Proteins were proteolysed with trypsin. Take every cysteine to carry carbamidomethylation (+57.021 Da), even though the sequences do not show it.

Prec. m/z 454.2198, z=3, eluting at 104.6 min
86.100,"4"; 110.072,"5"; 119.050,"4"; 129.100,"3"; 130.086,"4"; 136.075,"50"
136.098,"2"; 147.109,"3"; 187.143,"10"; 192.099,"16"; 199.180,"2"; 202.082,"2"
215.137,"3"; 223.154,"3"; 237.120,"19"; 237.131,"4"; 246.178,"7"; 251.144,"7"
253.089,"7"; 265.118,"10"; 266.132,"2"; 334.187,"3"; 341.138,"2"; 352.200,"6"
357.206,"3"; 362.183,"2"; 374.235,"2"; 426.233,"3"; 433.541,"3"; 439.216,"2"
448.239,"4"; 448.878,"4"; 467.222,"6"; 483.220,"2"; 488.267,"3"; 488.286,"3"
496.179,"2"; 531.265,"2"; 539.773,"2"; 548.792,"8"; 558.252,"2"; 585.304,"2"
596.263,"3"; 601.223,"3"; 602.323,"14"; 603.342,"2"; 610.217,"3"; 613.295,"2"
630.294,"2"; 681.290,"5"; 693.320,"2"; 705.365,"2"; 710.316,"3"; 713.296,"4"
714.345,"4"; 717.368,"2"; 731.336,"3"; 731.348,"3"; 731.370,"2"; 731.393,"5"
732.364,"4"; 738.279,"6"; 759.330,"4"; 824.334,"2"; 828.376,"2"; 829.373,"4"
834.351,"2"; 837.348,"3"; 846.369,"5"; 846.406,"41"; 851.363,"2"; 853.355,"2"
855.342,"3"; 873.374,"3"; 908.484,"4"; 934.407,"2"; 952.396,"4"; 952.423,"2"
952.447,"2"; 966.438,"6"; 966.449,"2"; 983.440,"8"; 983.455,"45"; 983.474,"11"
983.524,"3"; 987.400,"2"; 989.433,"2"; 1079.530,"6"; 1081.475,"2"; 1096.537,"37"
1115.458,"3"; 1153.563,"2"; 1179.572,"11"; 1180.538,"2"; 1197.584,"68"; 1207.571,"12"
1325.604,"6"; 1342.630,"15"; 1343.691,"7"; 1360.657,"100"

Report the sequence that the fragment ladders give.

Precursor neutral mass is 1359.638 Da (m/z 454.2198, charge state 3+).

y series, C-terminal end first, starting from the mass of water plus a proton (19.018):
y1 147.109: +128.091 = K
y2 246.178: +99.069 = V
y3 374.235: +128.057 = Q
y4 488.286: +114.051 = N
y5 602.323: +114.037 = N
y6 731.370: +129.047 = E
y7 846.406: +115.036 = D
y8 983.455: +137.049 = H
y9 1096.537: +113.082 = L/I
y10 1197.584: +101.047 = T
From the end of the y ladder to the whole peptide (MH+): 163.06 = Y

Series: b; read from: N-terminus; start: a proton (1.007):
b2 265.118: +264.111 = a gap that may be T + Y (this step gives no order)
b(n) 630.294: +365.176 = a gap (residues unknown)
b(n) 759.330: +129.036 = E
b(n) 873.374: +114.044 = N
b(n) 987.400: +114.026 = N
b(n) 1115.458: +128.058 = Q
Remainder from the last b ion to MH+ minus water: 227.18 = a gap that may be K + V (this step gives no order)

The match is YTIHDENNQVK (calculated mass 1359.642 Da). The mass differences alone cannot distinguish L from I.

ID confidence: 99%
Assigned peaks: 147.109 [y1] | 246.178 [y2] | 374.235 [y3] | 488.286 [y4] | 602.323 [y5] | 731.370 [y6] | 846.406 [y7] | 983.455 [y8] | 1096.537 [y9] | 548.792 [y9++] | 1197.584 [y10] | 265.118 [b2] | 630.294 [b5] | 759.330 [b6] | 873.374 [b7] | 987.400 [b8] | 1115.458 [b9] | 558.252 [b9++] | 129.100 [y1-H2O] | 130.086 [y1-NH3] | 357.206 [y3-NH3] | 585.304 [y5-NH3] | 714.345 [y6-NH3] | 828.376 [y7-H2O] | 829.373 [y7-NH3] | 966.438 [y8-NH3] | 483.220 [y8-H2O++] | 1079.530 [y9-NH3] | 539.773 [y9-H2O++] | 1179.572 [y10-H2O] | 1180.538 [y10-NH3] | 855.342 [b7-H2O] | 237.120 [a2] | 731.336 [a6] | 1360.657 [prec] | 187.143 [internal-TI-CO] | 215.137 [internal-TI] | 253.089 [internal-HD] | 334.187 [internal-TIH-H2O] | 352.200 [internal-TIH] | 467.222 [internal-TIHD] | 496.179 [internal-HDEN] | 110.072 [imm. H] | 136.075 [imm. Y]